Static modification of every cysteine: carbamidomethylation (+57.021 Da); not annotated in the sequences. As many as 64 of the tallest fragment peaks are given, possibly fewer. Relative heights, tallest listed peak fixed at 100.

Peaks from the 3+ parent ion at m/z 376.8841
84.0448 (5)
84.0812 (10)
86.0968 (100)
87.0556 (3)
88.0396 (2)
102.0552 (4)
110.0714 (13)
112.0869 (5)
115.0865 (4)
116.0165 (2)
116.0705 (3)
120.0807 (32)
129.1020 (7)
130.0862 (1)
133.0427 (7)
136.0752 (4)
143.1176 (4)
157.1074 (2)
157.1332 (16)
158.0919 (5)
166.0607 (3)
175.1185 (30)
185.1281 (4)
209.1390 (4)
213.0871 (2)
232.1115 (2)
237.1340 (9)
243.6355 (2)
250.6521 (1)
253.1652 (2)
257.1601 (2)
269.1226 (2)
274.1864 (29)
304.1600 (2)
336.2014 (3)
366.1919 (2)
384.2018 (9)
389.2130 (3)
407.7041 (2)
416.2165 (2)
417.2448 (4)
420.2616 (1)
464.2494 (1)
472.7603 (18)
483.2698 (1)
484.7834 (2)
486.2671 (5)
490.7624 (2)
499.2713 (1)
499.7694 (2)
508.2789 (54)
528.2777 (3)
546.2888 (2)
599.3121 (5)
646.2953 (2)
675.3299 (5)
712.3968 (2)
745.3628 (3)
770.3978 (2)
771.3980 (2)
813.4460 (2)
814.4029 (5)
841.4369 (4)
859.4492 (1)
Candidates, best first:
1. IAIREEIER, probability 0.99
Molecular formula: C48H85N15O16 | Monoisotopic mass: 1127.6299 Da | Share of listed intensity explained: 58% | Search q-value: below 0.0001 | Source protein: Cell division cycle protein 48 (hCdc48, B5Y3R0) | Residues the ladder does not order: none
Fragment annotation:
84.0448 (5) (Imm-E-H2O)
84.0812 (10) (unknown)
86.0968 (100) (Imm-L/I)
87.0556 (3) (unknown)
88.0396 (2) (unknown)
102.0552 (4) (Imm-E)
110.0714 (13) (unknown)
112.0869 (5) (Imm-R-NH3)
115.0865 (4) (unknown)
116.0165 (2) (unknown)
116.0705 (3) (unknown)
120.0807 (32) (unknown)
129.1020 (7) (unknown)
130.0862 (1) (unknown)
133.0427 (7) (unknown)
136.0752 (4) (unknown)
143.1176 (4) (unknown)
157.1074 (2) (y1-H2O)
157.1332 (16) (a2)
158.0919 (5) (y1-NH3)
166.0607 (3) (unknown)
175.1185 (30) (y1)
185.1281 (4) (b2)
209.1390 (4) (unknown)
213.0871 (2) (unknown)
232.1115 (2) (unknown)
237.1340 (9) (unknown)
243.6355 (2) (unknown)
250.6521 (1) (unknown)
253.1652 (2) (unknown)
257.1601 (2) (unknown)
269.1226 (2) (unknown)
274.1864 (29) (unknown)
304.1600 (2) (y2)
336.2014 (3) (unknown)
366.1919 (2) (unknown)
384.2018 (9) (unknown)
389.2130 (3) (unknown)
407.7041 (2) (y6-NH3 2+)
416.2165 (2) (y6 2+)
417.2448 (4) (y3)
420.2616 (1) (unknown)
464.2494 (1) (y7-NH3 2+)
472.7603 (18) (y7 2+)
483.2698 (1) (unknown)
484.7834 (2) (unknown)
486.2671 (5) (unknown)
490.7624 (2) (unknown)
499.2713 (1) (y8-H2O 2+)
499.7694 (2) (y8-NH3 2+)
508.2789 (54) (y8 2+)
528.2777 (3) (y4-H2O)
546.2888 (2) (y4)
599.3121 (5) (unknown)
646.2953 (2) (unknown)
675.3299 (5) (y5)
712.3968 (2) (b6)
745.3628 (3) (unknown)
770.3978 (2) (unknown)
771.3980 (2) (unknown)
813.4460 (2) (unknown)
814.4029 (5) (y6-NH3)
841.4369 (4) (unknown)
859.4492 (1) (unknown)
Probably mixed in: FVHVCPDVR, charge 3, m/z 376.86; its peaks: y2 274.1864, b3 384.2018, y3 389.2130, b4 483.2698, y4 486.2671, y5 646.2953, y6 745.3628

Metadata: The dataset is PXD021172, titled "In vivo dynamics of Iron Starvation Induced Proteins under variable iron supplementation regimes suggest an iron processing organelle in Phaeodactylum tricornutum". Sampled organism(s): Phaeodactylum tricornutum. Recorded for this sample: material: cells. The proteins had been digested by trypsin. MS instrument: Q Exactive Plus.